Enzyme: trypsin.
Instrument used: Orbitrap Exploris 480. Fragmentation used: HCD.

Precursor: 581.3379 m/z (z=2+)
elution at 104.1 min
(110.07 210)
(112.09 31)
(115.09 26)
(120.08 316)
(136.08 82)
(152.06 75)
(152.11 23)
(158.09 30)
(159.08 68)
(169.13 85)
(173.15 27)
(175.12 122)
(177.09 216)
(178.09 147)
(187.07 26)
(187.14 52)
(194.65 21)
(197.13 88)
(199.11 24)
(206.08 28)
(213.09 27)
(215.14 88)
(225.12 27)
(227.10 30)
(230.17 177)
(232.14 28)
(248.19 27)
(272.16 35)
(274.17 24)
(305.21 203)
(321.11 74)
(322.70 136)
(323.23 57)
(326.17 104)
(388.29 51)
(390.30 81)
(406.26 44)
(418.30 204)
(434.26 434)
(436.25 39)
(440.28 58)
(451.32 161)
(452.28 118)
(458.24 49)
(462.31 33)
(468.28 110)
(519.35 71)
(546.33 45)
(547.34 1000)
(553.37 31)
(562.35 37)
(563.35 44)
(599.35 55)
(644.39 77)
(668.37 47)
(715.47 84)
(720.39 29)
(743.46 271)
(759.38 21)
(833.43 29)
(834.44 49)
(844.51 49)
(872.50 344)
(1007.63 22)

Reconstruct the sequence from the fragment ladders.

The precursor is at m/z 581.3379, its charge is 2+, and its neutral mass is 1160.661 Da.

b series (read from the N-terminus; start 1.007, a proton):
b1 434.26: +433.25 = E with the terminal +304.21
b2 547.34: +113.08 = L/I
b3 644.39: +97.05 = P
b4 743.46: +99.07 = V
b5 872.50: +129.04 = E
Remainder from the last b ion to MH+ minus water: 271.16 = a gap that this step does not resolve

From these steps alone: [TMTpro]-ELPVE[271.16 Da]. I and L are not distinguished.

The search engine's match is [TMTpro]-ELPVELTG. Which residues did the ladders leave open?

The gap of 271.16 is LTG, calculated 271.153.
Calculated mass 1160.661 Da; observed 1160.661 Da.

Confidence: highly likely
Assignments: 159.08 -> y2-H2O; 177.09 -> y2; 272.16 -> y3-H2O; 305.21 -> whole tag; 326.17 -> internal PVE; 406.26 -> a1; 434.26 -> b1; 519.35 -> a2; 547.34 -> b2; 644.39 -> b3; 715.47 -> a4; 743.46 -> b4; 844.51 -> a5; 872.50 -> b5